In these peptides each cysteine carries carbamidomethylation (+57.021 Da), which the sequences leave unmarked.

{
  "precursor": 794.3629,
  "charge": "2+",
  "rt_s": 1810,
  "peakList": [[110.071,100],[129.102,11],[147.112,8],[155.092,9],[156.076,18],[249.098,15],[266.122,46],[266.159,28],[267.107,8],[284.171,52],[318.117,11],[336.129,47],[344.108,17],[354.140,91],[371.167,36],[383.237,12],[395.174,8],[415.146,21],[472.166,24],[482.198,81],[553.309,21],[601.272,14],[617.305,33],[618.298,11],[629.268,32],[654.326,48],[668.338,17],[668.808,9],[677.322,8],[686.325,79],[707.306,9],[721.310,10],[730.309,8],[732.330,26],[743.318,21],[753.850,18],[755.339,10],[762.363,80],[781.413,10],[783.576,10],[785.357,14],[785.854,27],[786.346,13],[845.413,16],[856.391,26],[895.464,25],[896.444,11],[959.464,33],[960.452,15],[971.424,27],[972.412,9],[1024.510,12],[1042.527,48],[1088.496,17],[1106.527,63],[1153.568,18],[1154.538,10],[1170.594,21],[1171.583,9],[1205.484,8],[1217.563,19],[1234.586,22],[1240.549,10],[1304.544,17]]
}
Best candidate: SEHQFNIDSM(+15.99)VHK
Conf.: very strong
Alternatives: none close
PTMs: oxidation on M10; Chemical formula: C67H102N20O23S; Precursor mass error: -2.2 ppm; Share of listed intensity explained: 79%; Taxon: Homo sapiens; Observed mass: 1586.711 Da; Order taken from the database: S1-E2, S9-M10
Assignments: y1 (147.112); y2 (284.171); y3 (383.237); y5 (617.305); y6 (732.330); y7 (845.413); y8 (959.464); y9 (1106.527); y10 (1234.586); y11^2+ (686.325); b3 (354.140); b4 (482.198); b5 (629.268); b6 (743.318); b7 (856.391); b8 (971.424); b10 (1205.484); b11 (1304.544); b12^2+ (721.310); y1-H2O (129.102); y2-H2O (266.159); y5-CH4SO (553.309); y6-CH4SO (668.338); y7-CH4SO (781.413); y8-CH4SO (895.464); y9-CH4SO (1042.527); y10-CH4SO (1170.594); y10-NH3 (1217.563); y11-CH4SO^2+ (654.326); y11-H2O^2+ (677.322); b3-H2O (336.129); b11-CH4SO (1240.549); a5 (601.272); precursor-CH4SO^2+ (762.363); precursor-H2O^2+ (785.357); precursor-NH3^2+ (785.854); int(EH-H2O) (249.098); int(HQ) (266.122); int(EH) (267.107); immonium H (110.071)

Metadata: Sample from Homo sapiens. Cleaved with trypsin. Fragmentation was done with HCD.